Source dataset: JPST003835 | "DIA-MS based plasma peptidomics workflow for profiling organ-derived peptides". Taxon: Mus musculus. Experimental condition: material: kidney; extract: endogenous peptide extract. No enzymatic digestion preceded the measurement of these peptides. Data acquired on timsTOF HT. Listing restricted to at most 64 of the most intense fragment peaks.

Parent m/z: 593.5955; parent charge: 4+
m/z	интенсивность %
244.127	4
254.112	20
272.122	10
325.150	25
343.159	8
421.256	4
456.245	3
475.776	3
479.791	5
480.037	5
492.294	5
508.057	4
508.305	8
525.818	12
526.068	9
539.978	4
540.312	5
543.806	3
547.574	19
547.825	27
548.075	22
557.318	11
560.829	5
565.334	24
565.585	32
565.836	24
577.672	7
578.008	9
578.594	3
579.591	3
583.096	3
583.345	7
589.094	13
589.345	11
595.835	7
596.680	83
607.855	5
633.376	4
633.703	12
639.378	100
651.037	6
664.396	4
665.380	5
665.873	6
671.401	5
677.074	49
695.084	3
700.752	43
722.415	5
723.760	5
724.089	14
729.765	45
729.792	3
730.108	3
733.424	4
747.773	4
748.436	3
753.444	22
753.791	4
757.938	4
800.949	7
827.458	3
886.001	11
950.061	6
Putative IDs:
1) [Acetyl]-AASAIKGLSALRSSTGRPIAFVR: firm
Modified residues: acetylation on the N-terminus
Molecular formula: C104H179N33O30
Monoisotopic mass: 2370.3496 Da
Mass error: +1.4 ppm
Cleavages seen: 12 of 22
Protein match: SRA stem-loop-interacting RNA-binding protein, mitochondrial (Slirp, Q9D8T7)
Location: 2-24
Protein's organism: Mus musculus
Precursor neutral mass: 2370.353 Da
Order taken from the database: S9-R12, S13-R17, P18-I19, F21-R23
Assigned peaks: 421.256 [y3], 492.294 [y4], 595.835 [y11 2+], 539.978 [y15 3+], 577.672 [y16 3+], 596.680 [y17 3+], 639.378 [y18 3+], 677.074 [y19 3+], 700.752 [y20 3+], 525.818 [y20 4+], 729.765 [y21 3+], 547.574 [y21 4+], 753.444 [y22 3+], 565.334 [y22 4+], 272.122 [b3], 343.159 [b4], 456.245 [b5], 557.318 [b17 3+], 651.037 [b20 3+], 543.806 [y10-NH3 2+], 665.380 [y12-NH3 2+], 800.949 [y15-NH3 2+], 886.001 [y17-NH3 2+], 254.112 [b3-H2O], 325.150 [b4-H2O], 244.127 [a3], 589.094 [precursor-H2O 4+], 589.345 [precursor-NH3 4+], 526.068 [y20 4+ 13C], 540.312 [y15 3+ 13C], 547.825 [y21 4+ 13C], 548.075 [y21 4+ 13C2], 565.585 [y22 4+ 13C], 565.836 [y22 4+ 13C2], 578.008 [y16 3+ 13C]